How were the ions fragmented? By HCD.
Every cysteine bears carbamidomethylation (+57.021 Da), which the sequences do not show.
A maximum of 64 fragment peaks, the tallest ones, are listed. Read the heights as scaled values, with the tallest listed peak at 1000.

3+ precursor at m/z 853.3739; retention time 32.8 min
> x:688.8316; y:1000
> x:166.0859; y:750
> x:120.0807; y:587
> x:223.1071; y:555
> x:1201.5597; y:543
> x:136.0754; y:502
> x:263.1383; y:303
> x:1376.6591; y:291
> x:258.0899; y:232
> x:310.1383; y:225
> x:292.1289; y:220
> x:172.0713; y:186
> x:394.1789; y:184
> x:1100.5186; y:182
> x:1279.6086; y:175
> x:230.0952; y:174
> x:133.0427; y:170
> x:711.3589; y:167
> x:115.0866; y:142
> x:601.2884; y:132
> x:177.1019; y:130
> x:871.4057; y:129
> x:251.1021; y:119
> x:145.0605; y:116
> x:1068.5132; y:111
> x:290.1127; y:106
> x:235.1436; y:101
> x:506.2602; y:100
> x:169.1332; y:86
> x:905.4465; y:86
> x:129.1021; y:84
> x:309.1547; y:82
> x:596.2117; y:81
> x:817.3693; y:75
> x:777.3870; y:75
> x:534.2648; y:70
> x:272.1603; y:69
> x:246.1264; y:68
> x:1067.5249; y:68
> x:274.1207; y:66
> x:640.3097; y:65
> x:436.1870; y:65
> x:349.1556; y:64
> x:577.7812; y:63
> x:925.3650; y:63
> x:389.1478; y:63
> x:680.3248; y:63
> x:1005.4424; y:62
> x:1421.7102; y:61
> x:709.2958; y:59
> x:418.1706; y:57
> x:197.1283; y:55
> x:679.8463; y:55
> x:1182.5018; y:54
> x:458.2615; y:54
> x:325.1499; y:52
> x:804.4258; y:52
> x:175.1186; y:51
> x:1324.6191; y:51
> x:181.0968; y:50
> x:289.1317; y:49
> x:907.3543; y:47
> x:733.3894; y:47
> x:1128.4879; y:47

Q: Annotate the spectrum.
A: 120.0807 imm(F); 133.0427 imm(C(cam)); 136.0754 imm(Y); 145.0605 b_2+; 166.0859 y_1+; 169.1332 int(PV-CO); 197.1283 int(PV); 223.1071 y_2+; 230.0952 int(PC-CO); 246.1264 int(CI-CO); 251.1021 int(SY); 258.0899 int(PC); 274.1207 int(CI); 290.1127 b_3-H2O+; 292.1289 y_3-H2O+; 309.1547 int(PPN); 310.1383 y_3+; 389.1478 int(CID); 418.1706 b_4-H2O+; 506.2602 y_5+; 596.2117 b_5+; 640.3097 y_11++; 680.3248 y_12-NH3++; 688.8316 y_12++; 709.2958 b_6+; 777.3870 y_7+; 817.3693 y_14++; 905.4465 y_8+; 907.3543 b_8-H2O+; 925.3650 b_8+; 1068.5132 y_9+; 1279.6086 y_11+; 1376.6591 y_12+

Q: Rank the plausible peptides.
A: GSYQCIDTPCPPNYQRDPVSGF (prob. 99%)